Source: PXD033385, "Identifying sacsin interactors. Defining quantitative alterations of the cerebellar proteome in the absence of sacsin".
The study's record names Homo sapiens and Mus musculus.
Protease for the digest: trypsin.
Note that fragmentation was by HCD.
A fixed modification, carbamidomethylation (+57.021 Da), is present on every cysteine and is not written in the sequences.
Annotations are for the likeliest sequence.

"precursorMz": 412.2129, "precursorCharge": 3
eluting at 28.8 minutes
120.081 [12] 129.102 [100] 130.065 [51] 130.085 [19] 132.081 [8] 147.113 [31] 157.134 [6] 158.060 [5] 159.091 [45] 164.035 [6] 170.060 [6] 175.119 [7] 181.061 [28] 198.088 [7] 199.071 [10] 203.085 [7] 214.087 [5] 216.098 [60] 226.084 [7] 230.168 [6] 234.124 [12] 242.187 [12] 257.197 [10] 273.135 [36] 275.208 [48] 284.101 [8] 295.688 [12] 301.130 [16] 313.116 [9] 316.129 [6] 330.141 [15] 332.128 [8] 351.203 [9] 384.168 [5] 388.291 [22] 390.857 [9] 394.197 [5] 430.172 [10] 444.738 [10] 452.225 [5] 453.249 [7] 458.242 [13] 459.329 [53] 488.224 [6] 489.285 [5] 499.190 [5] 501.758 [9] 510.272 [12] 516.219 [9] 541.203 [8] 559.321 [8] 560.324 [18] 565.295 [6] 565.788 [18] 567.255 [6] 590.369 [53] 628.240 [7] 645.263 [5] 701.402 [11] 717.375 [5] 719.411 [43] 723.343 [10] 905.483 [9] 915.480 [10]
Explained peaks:
  147.113 y1
  275.208 y2
  388.291 y3
  459.329 y4
  230.168 y4²⁺
  590.369 y5
  295.688 y5²⁺
  719.411 y6
  905.483 y7
  453.249 y7²⁺
  510.272 y8²⁺
  216.098 b2
  330.141 b3
  516.219 b4
  645.263 b5
  129.102 y1-H2O
  130.085 y1-NH3
  257.197 y2-H2O
  701.402 y6-H2O
  351.203 y6-H2O²⁺
  444.738 y7-NH3²⁺
  501.758 y8-NH3²⁺
  565.295 y9-H2O²⁺
  565.788 y9-NH3²⁺
  198.088 b2-H2O
  199.071 b2-NH3
  313.116 b3-NH3
  499.190 b4-NH3
  628.240 b5-NH3
  488.224 a4
  203.085 int MA
  242.187 int IK
  273.135 int NW-CO
  301.130 int NW
  316.129 int WE
  332.128 int EMA
  430.172 int NWE
  159.091 imm(W)
First choice: SQNWEMAIKK
Assignment confidence: 99%
Not ruled out: none in contention
PTMs: none
Formula: C54H87N15O16S
Calculated mass: 1233.6176 Da
Backbone bonds with an ion: 8 of 9